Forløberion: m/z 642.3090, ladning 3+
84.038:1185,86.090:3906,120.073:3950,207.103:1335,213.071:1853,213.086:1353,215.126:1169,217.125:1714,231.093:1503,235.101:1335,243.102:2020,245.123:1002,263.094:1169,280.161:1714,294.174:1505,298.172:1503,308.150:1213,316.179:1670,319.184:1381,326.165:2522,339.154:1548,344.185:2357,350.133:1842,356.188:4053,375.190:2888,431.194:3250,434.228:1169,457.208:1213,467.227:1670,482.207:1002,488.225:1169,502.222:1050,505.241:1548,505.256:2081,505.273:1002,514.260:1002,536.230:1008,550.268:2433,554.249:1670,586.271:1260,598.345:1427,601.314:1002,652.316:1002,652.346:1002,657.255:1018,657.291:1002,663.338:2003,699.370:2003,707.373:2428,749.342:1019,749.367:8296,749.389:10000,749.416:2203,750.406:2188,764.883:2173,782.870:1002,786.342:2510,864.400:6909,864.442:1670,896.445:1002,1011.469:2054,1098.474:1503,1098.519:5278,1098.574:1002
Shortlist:
- [Acetyl]-STIQNLQSFDPFADATK (confident)
Mass error: -8.4 ppm | Explained intensity: 36% | Bonds covered: 9 of 16 | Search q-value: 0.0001 | Protein: Eukaryotic translation initiation factor 1b (EIF1B, O60739) | Protein positions: 2-18 | Species: Homo sapiens | Order not fixed by the main ion series: S1-T2, Q4-L6, P11-F12, D14-K17
Fragment ions: {"213.086": "b2-H2O", "231.093": "b2", "326.165": "b3-H2O", "344.185": "b3", "350.133": "internal-SFD", "375.190": "y7²⁺", "431.194": "internal-DPFA", "434.228": "y4", "505.256": "y5", "699.370": "b6", "749.389": "y7", "782.870": "y14-NH3²⁺", "864.400": "y8", "896.445": "b8-H2O", "1011.469": "y9", "1098.519": "y10"}

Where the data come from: The origin of the sample is Homo sapiens. Sample details: strain: induced pluripotent stem cell line 606A1, passage 46; material: cell lysate. Proteins were cut into peptides with trypsin. Instrument for these spectra: TripleTOF 5600.